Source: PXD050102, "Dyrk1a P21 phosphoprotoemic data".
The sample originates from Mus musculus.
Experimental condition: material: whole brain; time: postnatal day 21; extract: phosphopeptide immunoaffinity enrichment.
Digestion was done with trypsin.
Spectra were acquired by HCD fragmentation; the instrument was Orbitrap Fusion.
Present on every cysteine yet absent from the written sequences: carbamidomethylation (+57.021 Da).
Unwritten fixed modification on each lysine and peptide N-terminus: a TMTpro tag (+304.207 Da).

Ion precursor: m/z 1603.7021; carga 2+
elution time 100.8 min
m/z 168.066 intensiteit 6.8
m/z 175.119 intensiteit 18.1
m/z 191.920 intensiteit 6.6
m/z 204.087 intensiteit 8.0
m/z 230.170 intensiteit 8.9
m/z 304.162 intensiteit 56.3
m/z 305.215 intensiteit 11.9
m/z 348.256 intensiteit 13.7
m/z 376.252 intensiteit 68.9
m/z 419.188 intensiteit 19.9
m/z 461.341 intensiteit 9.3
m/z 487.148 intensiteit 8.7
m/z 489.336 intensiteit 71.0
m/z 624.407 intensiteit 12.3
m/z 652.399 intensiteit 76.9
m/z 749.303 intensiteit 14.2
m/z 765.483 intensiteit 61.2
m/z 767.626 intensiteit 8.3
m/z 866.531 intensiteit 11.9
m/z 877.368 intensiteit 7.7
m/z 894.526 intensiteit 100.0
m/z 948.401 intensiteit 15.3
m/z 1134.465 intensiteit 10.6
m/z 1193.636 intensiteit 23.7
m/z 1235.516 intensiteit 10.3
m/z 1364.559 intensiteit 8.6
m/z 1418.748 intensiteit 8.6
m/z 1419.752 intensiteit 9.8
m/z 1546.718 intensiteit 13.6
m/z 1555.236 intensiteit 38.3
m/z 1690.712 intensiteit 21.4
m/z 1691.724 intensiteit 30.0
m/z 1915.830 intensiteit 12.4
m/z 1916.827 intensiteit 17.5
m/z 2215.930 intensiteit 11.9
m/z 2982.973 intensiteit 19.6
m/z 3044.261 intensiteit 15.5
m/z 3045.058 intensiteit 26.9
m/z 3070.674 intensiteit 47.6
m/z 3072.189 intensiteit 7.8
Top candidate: ALYLEPSDGVS[Phospho]PTQETGEAQSQDDER
Posterior probability: 90%
Error: -11.4 ppm | Explained intensity: 76% | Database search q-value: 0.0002 | Taxon: Mus musculus | Precursor neutral mass: 3205.390 Da
Peak annotations: y1 = 175.119 | y2 = 304.162 | cleaved tag = 305.215 | a1 = 348.256 | b1 = 376.252 | y3 = 419.188 | a2 = 461.341 | b2 = 489.336 | a3 = 624.407 | b3 = 652.399 | y6 = 749.303 | b4 = 765.483 | a5 = 866.531 | y7 = 877.368 | b5 = 894.526 | y8 = 948.401 | y10 = 1134.465 | b8 = 1193.636 | y11 = 1235.516 | y12 = 1364.559 | b11-H3PO4 = 1418.748 | b11-H3PO4 isotope = 1419.752 | y15 = 1690.712 | y15 isotope = 1691.724 | y18-H3PO4 = 1915.830 | y18-H3PO4 isotope = 1916.827